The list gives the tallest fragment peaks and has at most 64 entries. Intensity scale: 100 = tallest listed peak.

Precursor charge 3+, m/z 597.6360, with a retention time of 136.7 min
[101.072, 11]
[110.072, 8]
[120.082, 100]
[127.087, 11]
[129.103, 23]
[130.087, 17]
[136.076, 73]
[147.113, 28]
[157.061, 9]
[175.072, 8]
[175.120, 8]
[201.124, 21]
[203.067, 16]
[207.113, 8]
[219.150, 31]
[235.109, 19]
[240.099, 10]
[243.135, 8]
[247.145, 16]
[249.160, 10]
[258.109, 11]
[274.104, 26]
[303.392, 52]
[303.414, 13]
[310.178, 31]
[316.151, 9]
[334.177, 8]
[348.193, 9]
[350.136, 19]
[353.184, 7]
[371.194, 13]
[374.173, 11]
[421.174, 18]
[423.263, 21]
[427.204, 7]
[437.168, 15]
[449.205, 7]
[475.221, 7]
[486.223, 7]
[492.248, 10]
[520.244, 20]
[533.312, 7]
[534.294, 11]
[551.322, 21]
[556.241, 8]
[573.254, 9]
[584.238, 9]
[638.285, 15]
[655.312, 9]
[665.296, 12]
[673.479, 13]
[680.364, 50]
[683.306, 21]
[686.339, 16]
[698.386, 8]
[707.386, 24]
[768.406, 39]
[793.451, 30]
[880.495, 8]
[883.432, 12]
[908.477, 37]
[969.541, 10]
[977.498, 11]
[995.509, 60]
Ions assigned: y1 +K (147.113) | y2 +Y (310.178) | y3 +L (423.263) | y4 +Q (551.322) | y5 +E (680.364) | y6 +L (793.451) | y7 +D (908.477) | y8 +S (995.509) | b2 +VF (247.145) | b3 +S (334.177) | b4 +D (449.205) | b5 +A (520.244) | b6 +Y (683.306) | b8 +LS (883.432) | y1-H2O (129.103) | y1-NH3 (130.087) | y4-H2O (533.312) | y4-NH3 (534.294) | y8-H2O (977.498) | b6-H2O (665.296) | a2 (219.150) | a5 (492.248) | a6 (655.312) | internal SD-CO (175.072) | internal LS (201.124) | internal SD (203.067) | internal FS-CO (207.113) | internal FS (235.109) | internal EQ-H2O (240.099) | internal LE (243.135) | internal EQ (258.109) | internal SDA (274.104) | internal LSD (316.151) | internal AYL (348.193) | internal FSD (350.136) | internal LEQ-H2O (353.184) | internal LEQ (371.194) | internal FSDA (421.174) | internal SDAY (437.168) | internal DLEQ (486.223) | imm Q (101.072) | imm F (120.082) | imm Y (136.076)
Candidate: VFSDAYLSDLEQLYK, near certain
Mods: none
Chemical formula: C83H123N17O27
Calculated mass: 1789.8774 Da
Precursor mass error: +4.9 ppm
Matched intensity: 75%
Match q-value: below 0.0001
Source protein: NADH dehydrogenase [ubiquinone] 1 alpha subcomplex subunit 10, mitochondrial (ND-42, P91929)
Protein positions: 259-273
Measured neutral mass: 1789.886 Da
Residues whose order the peaks leave open: V1-F2

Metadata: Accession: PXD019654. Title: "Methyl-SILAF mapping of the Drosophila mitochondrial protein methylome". Sample species: Drosophila melanogaster. Proteins were proteolysed with trypsin. Note that fragmentation was by HCD.